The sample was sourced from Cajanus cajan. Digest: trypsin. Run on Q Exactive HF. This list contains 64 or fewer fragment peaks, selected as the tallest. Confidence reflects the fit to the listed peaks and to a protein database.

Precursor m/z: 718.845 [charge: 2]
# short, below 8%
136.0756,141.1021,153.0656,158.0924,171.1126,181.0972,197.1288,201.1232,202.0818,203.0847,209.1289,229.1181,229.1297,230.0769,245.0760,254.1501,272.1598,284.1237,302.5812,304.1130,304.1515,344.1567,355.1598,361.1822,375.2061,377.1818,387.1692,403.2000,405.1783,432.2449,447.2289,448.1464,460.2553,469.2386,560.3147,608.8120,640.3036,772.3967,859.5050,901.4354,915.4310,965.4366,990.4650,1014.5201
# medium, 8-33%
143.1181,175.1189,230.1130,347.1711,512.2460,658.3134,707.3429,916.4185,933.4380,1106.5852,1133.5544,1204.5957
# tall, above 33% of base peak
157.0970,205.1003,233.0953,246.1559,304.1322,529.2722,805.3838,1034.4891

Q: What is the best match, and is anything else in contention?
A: {"TMAVTQFEPADAR": 0.99}

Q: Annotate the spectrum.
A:
int(AV-CO): 143.1181
y1-NH3: 158.0924
int(AV): 171.1126
y1: 175.1189
int(VT): 201.1232
int(MA): 203.0847
a2: 205.1003
y2-NH3: 229.1297
int(TQ): 230.1130
b2: 233.0953
y2: 246.1559
int(AVT-H2O): 254.1501
int(AVT): 272.1598
int(PAD): 284.1237
b3: 304.1322
y3-NH3: 344.1567
int(PADA): 355.1598
y3: 361.1822
a4: 375.2061
int(TQF): 377.1818
int(QFE-H2O): 387.1692
b4: 403.2000
int(QFE): 405.1783
y5-NH3: 512.2460
y5: 529.2722
y6-H2O: 640.3036
y6: 658.3134
y7: 805.3838
y8-H2O: 915.4310
y8-NH3: 916.4185
y8: 933.4380
y9: 1034.4891
y10: 1133.5544
y11: 1204.5957